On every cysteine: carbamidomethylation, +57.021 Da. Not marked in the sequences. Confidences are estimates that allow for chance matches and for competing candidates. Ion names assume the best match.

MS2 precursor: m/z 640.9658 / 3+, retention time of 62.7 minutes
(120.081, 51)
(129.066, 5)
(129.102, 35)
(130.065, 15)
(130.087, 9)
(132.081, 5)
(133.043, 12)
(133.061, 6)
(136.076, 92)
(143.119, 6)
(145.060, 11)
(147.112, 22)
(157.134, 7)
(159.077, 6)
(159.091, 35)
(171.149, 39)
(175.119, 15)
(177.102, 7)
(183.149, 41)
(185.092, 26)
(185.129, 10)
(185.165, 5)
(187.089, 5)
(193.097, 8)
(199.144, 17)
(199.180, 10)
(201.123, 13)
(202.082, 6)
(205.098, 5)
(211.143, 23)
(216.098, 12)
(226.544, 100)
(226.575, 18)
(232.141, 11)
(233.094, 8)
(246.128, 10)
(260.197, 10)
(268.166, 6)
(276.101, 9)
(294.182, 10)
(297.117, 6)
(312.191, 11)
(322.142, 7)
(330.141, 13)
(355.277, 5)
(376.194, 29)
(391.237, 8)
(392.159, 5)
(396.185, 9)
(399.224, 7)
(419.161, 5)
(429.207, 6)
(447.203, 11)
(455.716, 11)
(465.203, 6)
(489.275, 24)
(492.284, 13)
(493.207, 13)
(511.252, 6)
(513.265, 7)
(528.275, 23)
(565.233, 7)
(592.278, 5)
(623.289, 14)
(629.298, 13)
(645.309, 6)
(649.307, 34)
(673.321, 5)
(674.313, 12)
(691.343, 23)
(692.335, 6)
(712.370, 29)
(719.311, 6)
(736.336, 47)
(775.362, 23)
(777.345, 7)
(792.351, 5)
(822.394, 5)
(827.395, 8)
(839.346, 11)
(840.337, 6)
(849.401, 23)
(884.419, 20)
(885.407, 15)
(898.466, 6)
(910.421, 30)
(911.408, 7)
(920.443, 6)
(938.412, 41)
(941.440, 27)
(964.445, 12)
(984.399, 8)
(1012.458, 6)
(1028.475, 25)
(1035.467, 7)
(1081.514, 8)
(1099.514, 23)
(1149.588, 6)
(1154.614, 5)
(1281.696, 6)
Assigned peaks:
* 147.112 = y1 +K
* 260.197 = y2 +L
* 391.237 = y3 +M
* 492.284 = y4 +T
* 712.370 = y6 +GY
* 827.395 = y7 +D
* 884.419 = y8 +G
* 941.440 = y9 +G
* 1028.475 = y10 +S
* 1099.514 = y11 +A
* 911.408 = y17 2+
* 199.144 = b2 +VV
* 528.275 = b5 +TNN
* 691.343 = b6 +Y
* 129.102 = y1-H2O
* 130.087 = y1-NH3
* 1081.514 = y11-H2O
* 511.252 = b5-NH3
* 673.321 = b6-H2O
* 674.313 = b6-NH3
* 171.149 = a2
* 202.082 = internal-SGG
* 216.098 = internal-ASG
* 322.142 = internal-GYT
* 330.141 = internal-TNN
* 392.159 = internal-NNY
* 429.207 = internal-VTNN
* 493.207 = internal-TNNY
* 136.076 = immonium Y
Putative peptide: VVTNNYMASGGDGYTMLK, 0.99
Mods: none | Formula: C82H129N21O28S2 | Theoretical neutral mass: 1919.8757 Da | Backbone bonds with an ion: 14 of 17 | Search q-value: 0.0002 | Precursor neutral mass: 1919.876 Da

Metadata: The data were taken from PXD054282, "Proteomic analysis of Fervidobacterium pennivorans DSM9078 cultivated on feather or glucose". Organism: Fervidobacterium pennivorans DSM 9078. Recorded for this sample: strain: DSM 9078; genome: CP003260. Proteins were proteolysed with trypsin. Instrument of acquisition: Orbitrap Exploris 480.